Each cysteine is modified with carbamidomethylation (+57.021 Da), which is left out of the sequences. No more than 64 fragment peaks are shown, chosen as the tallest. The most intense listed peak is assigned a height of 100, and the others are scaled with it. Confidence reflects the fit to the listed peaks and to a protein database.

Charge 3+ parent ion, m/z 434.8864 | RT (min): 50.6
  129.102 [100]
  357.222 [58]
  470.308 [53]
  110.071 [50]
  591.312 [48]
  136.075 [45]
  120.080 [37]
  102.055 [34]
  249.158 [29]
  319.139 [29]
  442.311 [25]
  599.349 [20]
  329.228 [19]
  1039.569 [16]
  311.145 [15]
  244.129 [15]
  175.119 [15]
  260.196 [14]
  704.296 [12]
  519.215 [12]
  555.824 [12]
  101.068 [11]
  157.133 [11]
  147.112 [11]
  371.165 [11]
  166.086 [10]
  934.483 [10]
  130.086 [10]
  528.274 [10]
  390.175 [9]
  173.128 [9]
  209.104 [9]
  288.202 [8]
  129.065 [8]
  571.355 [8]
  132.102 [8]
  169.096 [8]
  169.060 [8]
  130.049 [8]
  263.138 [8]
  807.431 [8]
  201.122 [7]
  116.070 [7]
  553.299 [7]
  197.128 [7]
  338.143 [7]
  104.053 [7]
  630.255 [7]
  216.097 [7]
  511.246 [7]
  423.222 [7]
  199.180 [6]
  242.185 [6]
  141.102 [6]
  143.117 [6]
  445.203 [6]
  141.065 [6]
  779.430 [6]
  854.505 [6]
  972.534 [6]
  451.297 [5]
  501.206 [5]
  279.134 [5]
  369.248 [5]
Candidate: RSLLEGQEAHY
Confidence in the match: 0.99
Competing matches: n/a
Elemental formula: C56H87N17O19; Precursor error: +0.7 ppm; Backbone bonds with an ion: 6 of 10; Observed mass: 1301.637 Da
Interpreted peaks: 357.222 [b(3)], 470.308 [b(4)], 110.071 [immonium H], 136.075 [immonium Y], 102.055 [immonium E], 319.139 [y(2)], 442.311 [a(4)], 599.349 [b(5)], 329.228 [a(3)], 704.296 [y(6)], 519.215 [y(4)], 390.175 [y(3)], 571.355 [a(5)], 338.143 [EAH internal], 630.255 [y(5)-NH3], 501.206 [y(4)-H2O]

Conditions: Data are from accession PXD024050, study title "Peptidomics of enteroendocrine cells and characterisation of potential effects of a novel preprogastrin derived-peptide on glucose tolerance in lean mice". Species of origin: Mus musculus. The workflow contained no protease digestion step. What were the spectra measured on? Q Exactive.